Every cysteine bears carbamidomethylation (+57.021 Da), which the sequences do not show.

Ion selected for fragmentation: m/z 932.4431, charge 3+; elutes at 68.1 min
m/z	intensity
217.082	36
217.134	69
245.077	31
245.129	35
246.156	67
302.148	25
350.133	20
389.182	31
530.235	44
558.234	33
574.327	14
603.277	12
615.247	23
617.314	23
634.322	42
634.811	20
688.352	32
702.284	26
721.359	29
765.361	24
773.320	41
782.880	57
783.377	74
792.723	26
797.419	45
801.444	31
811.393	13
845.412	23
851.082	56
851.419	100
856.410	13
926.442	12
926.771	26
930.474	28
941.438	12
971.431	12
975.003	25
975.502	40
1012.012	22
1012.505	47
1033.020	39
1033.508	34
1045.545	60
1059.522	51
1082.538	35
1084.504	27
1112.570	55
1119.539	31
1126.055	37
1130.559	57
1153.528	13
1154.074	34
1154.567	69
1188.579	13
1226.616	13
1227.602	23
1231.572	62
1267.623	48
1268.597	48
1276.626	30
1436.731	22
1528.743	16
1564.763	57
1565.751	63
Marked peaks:
m/z 246.16: y2+ +AR
m/z 617.31: y5+ +AWN
m/z 688.35: y6+ +A
m/z 801.44: y7+ +I
m/z 930.47: y8+ +E
m/z 1059.52: y9+ +E
m/z 1130.56: y10+ +A
m/z 1267.62: y11+ +H
m/z 634.32: y11++
m/z 1564.76: y14+ +PAE
m/z 782.88: y14++
m/z 856.41: y15++ +F
m/z 1012.01: y18++ +PTL
m/z 1119.54: y21++ +GSA
m/z 350.13: b3+ +YAD
m/z 558.23: b5+ +AH
m/z 615.25: b6+ +G
m/z 702.28: b7+ +S
m/z 773.32: b8+ +A
m/z 971.43: b10+ +PT
m/z 1084.50: b11+ +L
m/z 1231.57: b12+ +F
m/z 1112.57: y10-H2O+
m/z 1082.54: y20-NH3++
m/z 530.24: a5+
m/z 926.44: prec-H2O+++
m/z 926.77: prec-NH3+++
m/z 217.13: internal-FP-CO
m/z 245.13: internal-FP
m/z 783.38: y14++ iso1
m/z 1012.51: y18++ iso1
Peptide call: YADAHGSAPTLFPAEHAEEIAAWNAR - 99%
Modifications: none
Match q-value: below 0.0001
Protein match: GST N-terminal domain-containing protein (MXAN_5252, Q1D1R9)
Taxon: Myxococcus xanthus

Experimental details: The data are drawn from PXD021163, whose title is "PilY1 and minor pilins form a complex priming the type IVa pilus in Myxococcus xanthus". The sample analysed here came from Myxococcus xanthus DK 1622. The sample: strain: DK1622 derivative. The proteins underwent trypsin digestion. The spectra were recorded on Q Exactive.